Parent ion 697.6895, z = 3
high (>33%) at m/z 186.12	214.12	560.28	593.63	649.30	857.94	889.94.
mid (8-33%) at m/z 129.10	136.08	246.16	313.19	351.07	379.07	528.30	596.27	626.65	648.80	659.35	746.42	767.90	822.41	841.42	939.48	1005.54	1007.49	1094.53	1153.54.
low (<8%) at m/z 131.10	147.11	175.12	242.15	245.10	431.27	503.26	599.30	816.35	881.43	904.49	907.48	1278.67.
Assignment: NVVPM[Oxidation]QQSSVTSASLDKQR
Estimated confidence: 99%
Matched intensity: 58%
Stretches of unproven order: N1-V2, S8-V10, S12-A13, S14-D16, K17-Q18
Peak assignments: 175.12 y1; 186.12 a2; 214.12 b2; 245.10 int PM[Oxidation]; 313.19 b3; 431.27 y3; 593.63 y16^3; 626.65 y17^3; 746.42 y6; 767.90 y14^2; 841.42 y15^2; 857.94 y16-CH4SO^2; 881.43 y16-NH3^2; 889.94 y16^2; 904.49 y8; 907.48 y17-CH4SO^2; 939.48 y17^2; 1005.54 y9; 1278.67 y12

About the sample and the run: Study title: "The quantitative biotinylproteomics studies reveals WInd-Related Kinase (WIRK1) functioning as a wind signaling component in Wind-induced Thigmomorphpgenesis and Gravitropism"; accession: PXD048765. Sample source (organism): Arabidopsis thaliana. Aerial tissue urea extraction, streptavidin enrichment of biotinylproteins, SDS-PAGE in-gel trypsin digestion, streptavidin enrichment of biotinylpeptides, C18 nanoLC, Orbitrap Fusion Lumos, HCD, data-dependent acquisition. Sample details: material: aerial parts; treatment: wind 4 m/s for 5 min; genotype: MKK1-TurboID transgenic. The instrument used was Orbitrap Fusion Lumos.